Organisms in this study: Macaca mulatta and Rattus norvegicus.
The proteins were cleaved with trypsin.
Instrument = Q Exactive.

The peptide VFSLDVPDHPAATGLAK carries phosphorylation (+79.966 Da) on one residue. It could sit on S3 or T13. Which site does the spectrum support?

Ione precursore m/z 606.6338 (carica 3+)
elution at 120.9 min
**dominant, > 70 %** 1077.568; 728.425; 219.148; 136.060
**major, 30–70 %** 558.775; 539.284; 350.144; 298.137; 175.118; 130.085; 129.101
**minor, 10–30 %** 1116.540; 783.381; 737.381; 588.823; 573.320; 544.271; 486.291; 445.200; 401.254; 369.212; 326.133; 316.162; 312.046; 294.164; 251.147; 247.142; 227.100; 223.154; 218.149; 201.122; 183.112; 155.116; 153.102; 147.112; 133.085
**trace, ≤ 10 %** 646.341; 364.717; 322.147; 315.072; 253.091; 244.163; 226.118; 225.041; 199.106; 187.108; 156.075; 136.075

Putting the modification on S3 matches y11(2+) at 539.284, y8 at 728.425 and y11 at 1077.568; putting it on T13 does not. The site turns out to be S3: VFS(+79.97)LDVPDHPAATGLAK.

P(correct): 99%
Ions assigned: 129.101 y1-H2O, 130.085 y1-NH3, 147.112 y1, 201.122 y2-NH3, 218.149 y2, 219.148 a2, 247.142 b2, 253.091 internal DH, 315.072 internal FS(+79.97), 316.162 b3-H3PO4, 350.144 internal PDH, 364.717 y8(2+), 539.284 y11(2+), 544.271 b5-H3PO4, 588.823 y12(2+), 646.341 y13(2+), 728.425 y8, 737.381 y15-H3PO4(2+), 1077.568 y11